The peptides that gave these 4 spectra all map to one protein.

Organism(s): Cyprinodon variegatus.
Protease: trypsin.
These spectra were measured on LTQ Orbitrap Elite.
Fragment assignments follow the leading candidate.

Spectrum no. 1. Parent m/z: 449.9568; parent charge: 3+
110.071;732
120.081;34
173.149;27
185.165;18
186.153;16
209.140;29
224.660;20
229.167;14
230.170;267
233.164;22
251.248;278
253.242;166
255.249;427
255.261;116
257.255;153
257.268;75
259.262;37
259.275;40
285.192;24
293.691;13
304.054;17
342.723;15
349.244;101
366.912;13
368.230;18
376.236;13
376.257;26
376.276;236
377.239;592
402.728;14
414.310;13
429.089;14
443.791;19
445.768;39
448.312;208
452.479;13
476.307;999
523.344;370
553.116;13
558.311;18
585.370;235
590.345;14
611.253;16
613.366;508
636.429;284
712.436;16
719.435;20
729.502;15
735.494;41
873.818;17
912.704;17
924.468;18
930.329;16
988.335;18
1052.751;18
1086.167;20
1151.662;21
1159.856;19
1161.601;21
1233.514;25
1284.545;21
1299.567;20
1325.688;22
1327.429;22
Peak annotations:
376.276	y1 +K[TMT6plex]
523.344	y2 +F
636.429	y3 +L
735.494	y4 +V
377.239	b1 +[TMT6plex]-F
476.307	b2 +V
613.366	b3 +H
712.436	b4 +V
349.244	a1
448.312	a2
585.370	a3
110.071	imm. H
120.081	imm. F
230.170	intact tag
Peptide call: [TMT6plex]-FVHVLFK[TMT6plex] (0.99)

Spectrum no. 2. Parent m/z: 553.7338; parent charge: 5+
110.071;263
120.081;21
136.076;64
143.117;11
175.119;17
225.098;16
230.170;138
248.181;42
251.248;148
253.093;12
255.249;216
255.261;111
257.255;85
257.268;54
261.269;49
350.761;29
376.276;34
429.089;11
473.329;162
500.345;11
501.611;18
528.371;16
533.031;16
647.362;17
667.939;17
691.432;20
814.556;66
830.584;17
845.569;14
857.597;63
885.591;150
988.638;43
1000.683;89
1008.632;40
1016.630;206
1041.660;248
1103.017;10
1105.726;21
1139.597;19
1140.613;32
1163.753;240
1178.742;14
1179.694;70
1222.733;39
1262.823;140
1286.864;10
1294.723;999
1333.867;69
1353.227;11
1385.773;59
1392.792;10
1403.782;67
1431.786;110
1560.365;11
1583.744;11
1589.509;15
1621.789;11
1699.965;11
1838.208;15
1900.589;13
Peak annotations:
376.276	y1 +K[TMT6plex]
473.329	y2 +P
830.584	y3 +K[TMT6plex]
1000.683	y5 +GL
1163.753	y6 +Y
1262.823	y7 +V
1333.867	y8 +A
350.761	b2^2 +[TMT6plex]-K[TMT6plex]L
814.556	b3 +N
885.591	b4 +A
1016.630	b5 +M
1179.694	b6 +Y
1294.723	b7 +D
1431.786	b8 +H
501.611	b9^3 +A
857.597	a4
988.638	a5
1403.782	a8
225.098	DH-28 internal
253.093	DH internal
528.371	GLK[TMT6plex] internal
691.432	YGLK[TMT6plex] internal
110.071	imm. H
136.076	imm. Y
230.170	intact tag
Peptide call: [TMT6plex]-K[TMT6plex]LNAMYDHAVYGLK[TMT6plex]PK[TMT6plex] (0.99)

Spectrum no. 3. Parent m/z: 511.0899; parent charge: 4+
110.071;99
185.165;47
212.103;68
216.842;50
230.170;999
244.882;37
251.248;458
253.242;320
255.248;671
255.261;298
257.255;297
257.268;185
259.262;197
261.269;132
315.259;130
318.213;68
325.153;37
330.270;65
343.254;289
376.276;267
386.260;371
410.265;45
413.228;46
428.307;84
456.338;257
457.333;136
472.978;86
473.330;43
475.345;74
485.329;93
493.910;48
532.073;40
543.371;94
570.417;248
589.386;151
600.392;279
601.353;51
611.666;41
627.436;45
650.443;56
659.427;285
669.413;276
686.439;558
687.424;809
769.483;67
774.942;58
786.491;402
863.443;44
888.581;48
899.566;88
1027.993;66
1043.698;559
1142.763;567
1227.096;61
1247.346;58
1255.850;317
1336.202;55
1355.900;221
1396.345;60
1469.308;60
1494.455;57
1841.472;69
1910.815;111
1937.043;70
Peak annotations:
376.276	y1 +K[TMT6plex]
475.345	y2 +V
589.386	y3 +N
686.439	y4 +P
1043.698	y5 +K[TMT6plex]
1142.763	y6 +V
1255.850	y7 +L
343.254	b1 +[TMT6plex]-I
456.338	b2 +L
543.371	b3 +S
600.392	b4 +G
687.424	b5 +S
786.491	b6 +V
1355.900	b9 +LVK[TMT6plex]
457.333	y2-18
669.413	b5-18
315.259	a1
659.427	a5
212.103	PN internal
570.417	LVK[TMT6plex] internal
230.170	intact tag
Peptide call: [TMT6plex]-ILSGSVLVK[TMT6plex]PNVK[TMT6plex] (0.90) or [TMT6plex]-ILSGSVVIK[TMT6plex]PNVK[TMT6plex] (0.10)
The fragments do not clearly separate these candidates.

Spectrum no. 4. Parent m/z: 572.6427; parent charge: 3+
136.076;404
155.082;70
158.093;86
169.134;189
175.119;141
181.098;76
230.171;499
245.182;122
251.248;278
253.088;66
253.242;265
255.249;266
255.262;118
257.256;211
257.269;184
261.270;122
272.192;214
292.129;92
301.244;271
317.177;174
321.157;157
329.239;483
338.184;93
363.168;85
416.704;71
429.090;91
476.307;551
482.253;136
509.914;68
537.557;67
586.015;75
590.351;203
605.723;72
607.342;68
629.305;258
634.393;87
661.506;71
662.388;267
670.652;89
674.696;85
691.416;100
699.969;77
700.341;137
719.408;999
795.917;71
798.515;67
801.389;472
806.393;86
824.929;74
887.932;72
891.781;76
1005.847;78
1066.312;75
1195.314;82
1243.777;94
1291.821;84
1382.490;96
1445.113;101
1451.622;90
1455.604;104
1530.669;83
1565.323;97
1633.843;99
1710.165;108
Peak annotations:
175.119	y1 +R
338.184	y2 +Y
629.305	y4 +YQ
700.341	y5 +A
801.389	y6 +T
329.239	b1 +[TMT6plex]-V
476.307	b2 +F
662.388	b3 +W
719.408	b4 +G
158.093	y1-17
321.157	y2-17
301.244	a1
634.393	a3
691.416	a4
155.082	GP internal
292.129	YQ internal
363.168	AYQ internal
136.076	imm. Y
230.171	intact tag
Peptide call: [TMT6plex]-VFWGPVTAYQYR (0.99)

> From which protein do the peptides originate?
Flavin-containing monooxygenase (A0A3Q2DPN1).

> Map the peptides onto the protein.
FVHVLFK (195-201), KLNAMYDHAVYGLKPK (215-230), ILSGSVLVKPNVK (248-260), VFWGPVTAYQYR (419-430).

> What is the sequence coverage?
They cover 9% of the protein, 48 of its 507 residues.